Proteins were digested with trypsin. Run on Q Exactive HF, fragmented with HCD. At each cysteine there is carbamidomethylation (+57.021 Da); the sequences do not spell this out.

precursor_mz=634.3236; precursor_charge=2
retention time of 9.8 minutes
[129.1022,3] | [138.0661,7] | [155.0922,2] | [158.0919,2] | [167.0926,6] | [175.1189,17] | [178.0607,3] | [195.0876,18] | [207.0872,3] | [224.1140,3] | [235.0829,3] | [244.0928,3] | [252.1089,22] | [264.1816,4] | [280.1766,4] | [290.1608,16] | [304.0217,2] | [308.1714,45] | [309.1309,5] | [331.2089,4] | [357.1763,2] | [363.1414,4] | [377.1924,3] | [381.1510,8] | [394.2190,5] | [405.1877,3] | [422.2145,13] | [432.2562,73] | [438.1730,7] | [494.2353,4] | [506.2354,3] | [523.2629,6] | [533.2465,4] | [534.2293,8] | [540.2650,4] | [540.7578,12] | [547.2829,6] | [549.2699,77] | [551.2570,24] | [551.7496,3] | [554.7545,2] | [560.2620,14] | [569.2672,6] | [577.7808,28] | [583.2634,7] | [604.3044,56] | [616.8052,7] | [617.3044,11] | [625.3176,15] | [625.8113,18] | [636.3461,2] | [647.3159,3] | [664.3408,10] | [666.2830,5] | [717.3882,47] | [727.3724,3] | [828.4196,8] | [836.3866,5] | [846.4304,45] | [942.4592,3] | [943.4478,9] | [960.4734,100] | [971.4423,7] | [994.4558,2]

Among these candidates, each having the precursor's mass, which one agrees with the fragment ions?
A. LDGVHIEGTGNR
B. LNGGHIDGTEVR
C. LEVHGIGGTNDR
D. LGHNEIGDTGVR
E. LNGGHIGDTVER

D, LGHNEIGDTGVR.

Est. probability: 99%
Fragment matches: y9 960.4734, y10++ 549.2699, y4 432.2562, y6 604.3044, y7 717.3882, b3 308.1714, y8 846.4304, y11++ 577.7808, b5 551.2570, HN internal 252.1089, GH internal 195.0876, precursor-NH3++ 625.8113, y1 175.1189, b3-H2O 290.1608, precursor-H2O++ 625.3176, b4 422.2145, y10-NH3++ 540.7578, b6 664.3408, y9-NH3 943.4478, y8-H2O 828.4196, b5-NH3 534.2293, HNE internal 381.1510, GHNE internal 438.1730, a5 523.2629, y5 547.2829, GH-CO internal 167.0926, y11-NH3++ 569.2672, b8 836.3866, GHN internal 309.1309, a4 394.2190, HNE-H2O internal 363.1414, y10-H2O++ 540.2650, a3 280.1766, y3 331.2089, HNEI internal 494.2353, b5-H2O 533.2465, NE internal 244.0928, HN-CO internal 224.1140, y9-H2O 942.4592, b4-NH3 405.1877, b6-NH3 647.3159, NEI internal 357.1763, b10 994.4558, a6 636.3461, y1-NH3 158.0919